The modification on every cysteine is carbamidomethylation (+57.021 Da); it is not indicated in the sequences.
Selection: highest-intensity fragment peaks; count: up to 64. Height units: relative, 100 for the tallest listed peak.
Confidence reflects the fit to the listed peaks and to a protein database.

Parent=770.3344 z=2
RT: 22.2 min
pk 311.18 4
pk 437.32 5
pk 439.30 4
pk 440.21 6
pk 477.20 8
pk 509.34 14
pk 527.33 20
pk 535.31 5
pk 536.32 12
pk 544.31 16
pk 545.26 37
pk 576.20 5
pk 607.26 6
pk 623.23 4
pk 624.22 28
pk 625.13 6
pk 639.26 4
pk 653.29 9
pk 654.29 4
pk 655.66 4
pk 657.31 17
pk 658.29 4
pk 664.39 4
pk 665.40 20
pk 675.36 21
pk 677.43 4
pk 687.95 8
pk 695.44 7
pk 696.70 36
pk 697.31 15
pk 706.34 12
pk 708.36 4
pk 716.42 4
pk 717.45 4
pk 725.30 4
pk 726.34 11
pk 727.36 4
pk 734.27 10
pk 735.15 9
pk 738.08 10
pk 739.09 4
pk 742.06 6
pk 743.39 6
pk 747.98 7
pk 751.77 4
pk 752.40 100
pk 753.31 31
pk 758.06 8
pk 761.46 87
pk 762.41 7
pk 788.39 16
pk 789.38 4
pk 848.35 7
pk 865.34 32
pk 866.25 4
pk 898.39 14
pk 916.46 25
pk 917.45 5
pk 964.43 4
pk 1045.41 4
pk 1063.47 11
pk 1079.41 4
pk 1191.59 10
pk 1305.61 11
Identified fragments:
y4	477.20
y5 +M[+15.9949]	624.22
y6 +Q	752.40
y7 +L	865.34
y8 +V	964.43
y9 +D	1079.41
b7	576.20
b8 +V	675.36
b9 +L	788.39
b10 +Q	916.46
b11 +M[+15.9949]	1063.47
b12 +Q	1191.59
b13 +N	1305.61
y5-NH3	607.26
y6-H2O	734.27
y7-NH3	848.35
b8-H2O	657.31
b10-H2O	898.39
b11-H2O	1045.41
prec-H2O++	761.46
y5 13C	625.13
b8-H2O 13C	658.29
y6 13C	753.31
b9 13C	789.38
y7 13C	866.25
b10 13C	917.45
Best candidate: TGTGGSDVLQM[+15.9949]QNSE
Conf.: almost certain, 99%
Calculated monoisotopic mass: 1538.6519 Da
Explained intensity: 58%
Cleavages seen: 8 of 14
Cleavage: one end was not made by the enzyme
Order not shown by the fragments: T1-S6, S14-E15

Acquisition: The sample: run type: standard; material: synthetic tryptic peptide pool. Fragment spectra were generated by CID and measured on Orbitrap Fusion ETD. Fragment masses are of low resolution, good to about 0.5 m/z. These are synthetic peptides, not a digest.